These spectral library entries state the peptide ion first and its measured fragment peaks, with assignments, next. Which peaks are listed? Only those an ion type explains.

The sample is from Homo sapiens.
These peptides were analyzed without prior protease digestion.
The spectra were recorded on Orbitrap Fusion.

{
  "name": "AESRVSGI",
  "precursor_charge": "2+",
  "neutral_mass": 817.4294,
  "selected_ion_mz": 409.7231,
  "mz": [112.087,132.102,173.093,189.124,201.088,266.163,444.221,600.346,602.329,618.359,630.324,659.348,687.342,729.392,747.403],
  "intensity": [2,11,30,9,8,4,15,3,10,100,3,14,15,9,37],
  "assignment": ["immonium R-NH3","y1","a2","y2","b2","y5^2","b4","y6-H2O","a6","y6","b6","a7","b7","y7-H2O","y7"]
}
Probability correct: 99%

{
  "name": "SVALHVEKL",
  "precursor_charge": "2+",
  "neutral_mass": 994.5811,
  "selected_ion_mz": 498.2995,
  "mz": [102.055,110.071,132.102,159.113,187.108,240.135,258.145,260.197,304.178,313.187,322.188,348.168,350.220,366.178,405.250,421.256,470.300,480.294,488.310,494.274,508.292,607.357,625.369,809.488],
  "intensity": [5,48,9,100,33,8,19,15,4,4,43,8,5,7,5,25,4,7,8,4,8,5,20,20],
  "assignment": ["immonium E","immonium H","y1","a2","b2","b3-H2O","b3","y2","b6^2","y5^2","internal ALH","internal HVE-H2O","internal LHV","internal HVE","y7^2","internal VALH","y4-H2O","a5","y4","internal HVEK","b5","b6","y5","y7"]
}
Probability correct: 99%